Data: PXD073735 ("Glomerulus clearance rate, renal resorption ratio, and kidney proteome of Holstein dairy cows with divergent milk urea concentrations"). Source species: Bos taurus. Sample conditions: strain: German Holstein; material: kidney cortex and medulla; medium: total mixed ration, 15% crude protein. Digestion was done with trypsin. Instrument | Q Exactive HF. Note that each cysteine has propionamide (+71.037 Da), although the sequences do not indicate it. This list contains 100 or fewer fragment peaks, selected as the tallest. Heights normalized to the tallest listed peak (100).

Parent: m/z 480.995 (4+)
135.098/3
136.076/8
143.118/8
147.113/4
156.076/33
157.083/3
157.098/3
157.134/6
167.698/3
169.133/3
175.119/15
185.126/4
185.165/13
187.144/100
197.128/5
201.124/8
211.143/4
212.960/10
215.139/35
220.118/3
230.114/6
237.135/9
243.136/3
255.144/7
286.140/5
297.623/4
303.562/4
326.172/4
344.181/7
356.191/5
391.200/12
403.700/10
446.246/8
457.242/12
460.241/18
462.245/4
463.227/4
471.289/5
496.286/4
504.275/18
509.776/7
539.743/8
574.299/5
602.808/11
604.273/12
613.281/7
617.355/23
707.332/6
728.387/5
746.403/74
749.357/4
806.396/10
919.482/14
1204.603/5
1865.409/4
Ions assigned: 156.076 [y1]; 255.144 [y2]; 356.191 [y3]; 457.242 [y4]; 604.273 [y5]; 806.396 [b7]; 403.700 [b7++]; 919.482 [b8]; 460.241 [b8++]; 509.776 [b9++]; 574.299 [b10++]; 1204.603 [b11]; 602.808 [b11++]; 237.135 [y2-H2O]; 220.118 [y4-H2O++]; 185.165 [a2]; 286.140 [int VEG]
Leading candidate: VIHDHFGIVEGLM(ox)TTVH (99%)
PTMs: oxidation on M13
Chemical formula: C86H133N23O25S
Bonds covered: 10 of 16
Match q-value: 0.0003
Observed mass: 1919.951 Da
Order not shown by the fragments: V1-G7